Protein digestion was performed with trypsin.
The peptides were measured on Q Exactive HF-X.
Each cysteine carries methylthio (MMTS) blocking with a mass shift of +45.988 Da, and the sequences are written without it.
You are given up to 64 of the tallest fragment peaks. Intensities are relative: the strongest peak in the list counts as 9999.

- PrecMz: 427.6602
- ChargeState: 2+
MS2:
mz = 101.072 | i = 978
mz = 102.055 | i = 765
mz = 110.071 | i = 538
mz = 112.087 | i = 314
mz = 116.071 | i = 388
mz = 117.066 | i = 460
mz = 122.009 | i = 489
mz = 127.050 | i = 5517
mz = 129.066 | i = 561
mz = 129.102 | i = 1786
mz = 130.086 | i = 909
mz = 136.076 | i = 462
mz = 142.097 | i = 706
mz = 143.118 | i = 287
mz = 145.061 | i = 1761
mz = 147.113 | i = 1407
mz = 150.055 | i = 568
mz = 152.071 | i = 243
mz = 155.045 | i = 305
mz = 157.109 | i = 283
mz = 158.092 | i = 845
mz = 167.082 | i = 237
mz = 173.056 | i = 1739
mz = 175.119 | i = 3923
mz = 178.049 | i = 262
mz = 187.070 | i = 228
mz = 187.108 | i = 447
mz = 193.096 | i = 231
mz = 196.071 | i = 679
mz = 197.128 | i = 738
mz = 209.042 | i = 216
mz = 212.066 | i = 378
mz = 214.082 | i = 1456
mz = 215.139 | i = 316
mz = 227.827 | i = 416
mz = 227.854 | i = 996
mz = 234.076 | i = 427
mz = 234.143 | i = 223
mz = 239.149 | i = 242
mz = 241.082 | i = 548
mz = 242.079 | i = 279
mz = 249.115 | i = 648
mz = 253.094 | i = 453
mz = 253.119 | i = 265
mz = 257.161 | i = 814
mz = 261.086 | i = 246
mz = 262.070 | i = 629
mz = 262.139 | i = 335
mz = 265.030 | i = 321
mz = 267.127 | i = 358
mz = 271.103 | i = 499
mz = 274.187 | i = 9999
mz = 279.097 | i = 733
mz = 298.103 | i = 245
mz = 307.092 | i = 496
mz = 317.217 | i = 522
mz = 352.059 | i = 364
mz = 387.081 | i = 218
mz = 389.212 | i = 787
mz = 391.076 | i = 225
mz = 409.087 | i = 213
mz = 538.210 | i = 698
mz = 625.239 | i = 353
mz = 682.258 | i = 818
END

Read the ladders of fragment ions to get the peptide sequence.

Charge 2+ and m/z 427.6602 put the neutral mass of the precursor at 853.306 Da.

y ladder, read from the C-terminal end, beginning with water plus a proton (19.018):
y1 175.119: +156.101 = R
y2 274.187: +99.068 = V
y3 389.212: +115.025 = D
y4 538.210: +148.998 = C(+45.99)
y5 625.239: +87.029 = S
y6 682.258: +57.019 = G
Remainder from the last y ion to MH+: 172.06 = maybe D + G; order not shown

These singly charged ions give only part of the sequence: <gap 172.06>GSCDVR.

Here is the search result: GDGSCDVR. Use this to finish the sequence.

Gap 172.06 -> GD (172.048)
Its calculated mass is 853.306 Da, and the precursor gives 853.306.

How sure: very high, 99%
Explained peaks:
112.087: R-NH3 immonium
145.061: a2
155.045: b2-H2O
157.109: y1-H2O
158.092: y1-NH3
173.056: b2
175.119: y1
212.066: b3-H2O
257.161: y2-NH3
265.030: int. CD
274.187: y2
389.212: y3
409.087: int. DGSC
538.210: y4
625.239: y5
682.258: y6